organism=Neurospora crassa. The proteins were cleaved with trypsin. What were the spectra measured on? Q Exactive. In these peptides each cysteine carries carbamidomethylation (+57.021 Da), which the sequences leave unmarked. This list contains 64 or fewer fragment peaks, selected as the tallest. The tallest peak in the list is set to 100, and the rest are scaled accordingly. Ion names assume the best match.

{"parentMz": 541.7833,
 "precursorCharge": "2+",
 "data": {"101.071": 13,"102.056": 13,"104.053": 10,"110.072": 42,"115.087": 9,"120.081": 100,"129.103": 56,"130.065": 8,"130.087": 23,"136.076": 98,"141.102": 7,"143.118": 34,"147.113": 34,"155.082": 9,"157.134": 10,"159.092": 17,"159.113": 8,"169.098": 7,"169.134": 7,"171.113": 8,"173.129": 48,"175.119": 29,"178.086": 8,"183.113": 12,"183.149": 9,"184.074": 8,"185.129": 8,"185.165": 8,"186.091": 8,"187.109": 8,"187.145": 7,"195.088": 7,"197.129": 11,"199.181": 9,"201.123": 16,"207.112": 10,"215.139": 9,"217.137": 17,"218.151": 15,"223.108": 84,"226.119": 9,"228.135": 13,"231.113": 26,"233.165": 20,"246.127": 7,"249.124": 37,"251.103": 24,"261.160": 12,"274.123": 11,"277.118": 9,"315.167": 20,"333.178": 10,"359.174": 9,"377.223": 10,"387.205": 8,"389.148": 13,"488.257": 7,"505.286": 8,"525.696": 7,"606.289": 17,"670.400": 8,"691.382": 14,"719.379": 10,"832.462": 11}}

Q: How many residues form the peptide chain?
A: 9 residues in total.

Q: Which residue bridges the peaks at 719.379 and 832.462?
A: Observed difference: 113.083. Matching residue: leucine or isoleucine (L/I). Residue mass: 113.084.

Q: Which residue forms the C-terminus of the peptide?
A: Lysine, written K.

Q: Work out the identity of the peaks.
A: y1+ at 147.113, y2+ at 218.151, y3+ at 333.178, y5+ at 606.289, y6+ at 719.379, y7+ at 832.462, b2+ at 251.103, y1-H2O+ at 129.103, y1-NH3+ at 130.087, y2-NH3+ at 201.123, y3-H2O+ at 315.167, a2+ at 223.108, internal LLC at 387.205, internal CLD at 389.148, immonium Y at 136.076

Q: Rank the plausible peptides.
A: SYLLCLDAK (99%)